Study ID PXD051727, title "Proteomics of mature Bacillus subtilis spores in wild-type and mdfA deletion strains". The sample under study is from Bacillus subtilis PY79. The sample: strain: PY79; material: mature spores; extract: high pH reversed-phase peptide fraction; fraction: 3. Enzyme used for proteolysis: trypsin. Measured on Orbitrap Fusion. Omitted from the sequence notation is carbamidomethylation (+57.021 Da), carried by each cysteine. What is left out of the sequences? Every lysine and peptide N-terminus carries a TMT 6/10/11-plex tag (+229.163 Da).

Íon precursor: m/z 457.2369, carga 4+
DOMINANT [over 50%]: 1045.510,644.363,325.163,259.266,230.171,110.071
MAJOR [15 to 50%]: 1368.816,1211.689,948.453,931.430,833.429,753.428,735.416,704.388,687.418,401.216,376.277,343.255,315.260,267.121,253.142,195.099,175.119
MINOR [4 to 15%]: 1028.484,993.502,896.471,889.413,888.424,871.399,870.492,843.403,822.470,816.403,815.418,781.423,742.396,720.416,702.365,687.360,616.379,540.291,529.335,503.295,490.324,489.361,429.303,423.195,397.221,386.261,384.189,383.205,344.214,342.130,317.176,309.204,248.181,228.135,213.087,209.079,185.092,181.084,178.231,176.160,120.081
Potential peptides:
#1 LWDHPDEFRPER (high, 99%)
Mass error: +4.1 ppm; Explained intensity: 55%; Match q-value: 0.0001; Taxon: Bacillus subtilis; Neutral mass: 1824.918 Da
Labelled peaks: 175.119: y1; 401.216: y3; 704.388: y5; 833.429: y6; 948.453: y7; 1045.510: y8; 343.255: b1; 529.335: b2; 644.363: b3; 781.423: b4; 993.502: b6; 383.205: y3-18; 384.189: y3-17; 540.291: y4-17; 687.360: y5-17; 815.418: y6-18; 816.403: y6-17; 931.430: y7-17; 1028.484: y8-17; 315.260: a1; 753.428: a4; 185.092: int. PD-28; 213.087: int. PD; 342.130: int. PDE; 110.071: imm H; 120.081: imm F; 230.171: intact tag